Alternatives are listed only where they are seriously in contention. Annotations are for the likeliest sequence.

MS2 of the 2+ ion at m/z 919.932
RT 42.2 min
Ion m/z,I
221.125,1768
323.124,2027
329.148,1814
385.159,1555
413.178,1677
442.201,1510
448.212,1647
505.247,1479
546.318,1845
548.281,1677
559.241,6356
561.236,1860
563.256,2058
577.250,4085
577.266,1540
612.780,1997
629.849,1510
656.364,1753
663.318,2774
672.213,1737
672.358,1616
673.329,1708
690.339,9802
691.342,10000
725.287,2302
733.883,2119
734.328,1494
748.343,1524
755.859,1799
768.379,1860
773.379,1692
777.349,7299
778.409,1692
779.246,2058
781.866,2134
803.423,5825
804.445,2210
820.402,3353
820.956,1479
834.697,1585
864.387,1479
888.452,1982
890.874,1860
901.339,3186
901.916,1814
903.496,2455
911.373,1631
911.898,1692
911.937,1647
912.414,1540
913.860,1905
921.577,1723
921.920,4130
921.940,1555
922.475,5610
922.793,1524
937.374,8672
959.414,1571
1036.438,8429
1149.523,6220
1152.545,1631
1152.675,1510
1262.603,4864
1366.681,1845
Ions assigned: y4 548.281 | y6 777.349 | y7 937.374 | y8 1036.438 | y9 1149.523 | y10 1262.603 | y12 2+ 755.859 | b3 329.148 | b5 577.266 | b6 690.339 | b7 803.423 | b5-H2O 559.241 | b6-NH3 673.329
Candidate sequences: {"AEQTFIIVC[+57.0215]DNC[+57.0215]QIK": 0.99}
Modified residues: carbamidomethylation on C9 and carbamidomethylation on C12; Molecular formula: C78H127N21O26S2; Share of listed intensity explained: 37%

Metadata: Sample conditions: organism: Macaca fascicularis; material: sperm. Digested with trypsin. Which instrument? timsTOF Pro.